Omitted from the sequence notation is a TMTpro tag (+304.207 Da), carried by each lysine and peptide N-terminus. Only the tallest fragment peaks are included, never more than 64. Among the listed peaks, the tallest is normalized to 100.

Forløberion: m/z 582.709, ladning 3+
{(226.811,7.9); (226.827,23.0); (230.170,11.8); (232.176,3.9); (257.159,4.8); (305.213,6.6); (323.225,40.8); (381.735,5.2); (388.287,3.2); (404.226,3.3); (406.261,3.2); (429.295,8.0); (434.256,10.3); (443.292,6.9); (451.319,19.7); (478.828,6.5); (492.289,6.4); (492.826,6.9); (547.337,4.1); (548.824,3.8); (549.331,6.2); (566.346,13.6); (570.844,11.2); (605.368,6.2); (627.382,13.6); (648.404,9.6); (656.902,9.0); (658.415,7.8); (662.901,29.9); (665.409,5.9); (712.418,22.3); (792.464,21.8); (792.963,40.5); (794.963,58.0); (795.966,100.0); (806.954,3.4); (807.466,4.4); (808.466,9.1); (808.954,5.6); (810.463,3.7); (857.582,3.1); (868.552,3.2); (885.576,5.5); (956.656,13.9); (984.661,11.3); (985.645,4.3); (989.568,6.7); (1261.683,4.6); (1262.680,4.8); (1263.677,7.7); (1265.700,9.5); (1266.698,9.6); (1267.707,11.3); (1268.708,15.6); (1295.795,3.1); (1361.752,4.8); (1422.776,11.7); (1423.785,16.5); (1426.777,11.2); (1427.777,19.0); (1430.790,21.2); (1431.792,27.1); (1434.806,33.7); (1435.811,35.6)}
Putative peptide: TRLPLVPVDK 0.90
Molecular formula: C68[13C]14H142N16[15N]4O20 | Monoisotopic mass: 1745.1060 Da | Intensity explained: 15% | Protein match: Putative dehydrogenase (Bd3161, Q6MIJ5) | Residues: 209-218
Peak identities: tag ion (305.213) | y4^2 (381.735) | b1 (406.261) | b5^2 (443.292) | y1 (451.319) | b6^2 (492.826) | y2 (566.346) | b9^2 (648.404) | b3-NH3 (658.415) | y3 (665.409) | a5 (857.582) | b5-NH3 (868.552) | b5 (885.576) | a6 (956.656) | b6 (984.661) | b9 (1295.795)

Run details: Material from Bdellovibrio bacteriovorus HD100 was analysed. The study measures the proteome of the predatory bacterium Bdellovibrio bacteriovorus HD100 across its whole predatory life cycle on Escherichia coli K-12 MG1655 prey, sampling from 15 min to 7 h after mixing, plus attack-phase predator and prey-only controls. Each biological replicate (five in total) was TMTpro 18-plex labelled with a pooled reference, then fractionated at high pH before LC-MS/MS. Recorded for this sample: strain: HD100 and K-12 MG1655; material: cell pellet; genotype: wild type; medium: Ca/HEPES buffer. Digestion: trypsin. The instrument used was Orbitrap Fusion Lumos.